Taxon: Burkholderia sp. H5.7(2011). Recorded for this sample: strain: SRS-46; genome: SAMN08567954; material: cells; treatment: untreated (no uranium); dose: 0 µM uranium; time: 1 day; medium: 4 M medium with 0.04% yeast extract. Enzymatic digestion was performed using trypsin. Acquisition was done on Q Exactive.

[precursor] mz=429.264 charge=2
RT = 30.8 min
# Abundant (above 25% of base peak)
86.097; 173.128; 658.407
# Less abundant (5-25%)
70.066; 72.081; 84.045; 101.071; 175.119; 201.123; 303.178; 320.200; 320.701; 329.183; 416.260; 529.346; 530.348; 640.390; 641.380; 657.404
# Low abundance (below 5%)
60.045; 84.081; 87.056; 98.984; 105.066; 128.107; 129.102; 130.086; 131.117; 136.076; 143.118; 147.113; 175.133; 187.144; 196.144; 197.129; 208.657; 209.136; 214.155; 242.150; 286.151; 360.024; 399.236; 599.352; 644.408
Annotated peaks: 60.045 [a1+], 84.045 [immonium Q-NH3], 86.097 [immonium L/I], 101.071 [immonium Q], 173.128 [a2+], 175.119 [y1+], 201.123 [b2+], 214.155 [internal IQ-CO], 242.150 [internal IQ], 286.151 [y2-NH3+], 303.178 [y2+], 329.183 [b3+], 399.236 [y3-NH3+], 416.260 [y3+], 529.346 [y4+], 657.404 [y5+]
Candidate: SIQILQR [almost certain, 98%]
Modified residues: none
Theoretical neutral mass: 856.5131 Da
Explained intensity: 61%
Precursor neutral mass: 856.513 Da
Order not fixed by the main ion series: S1-I2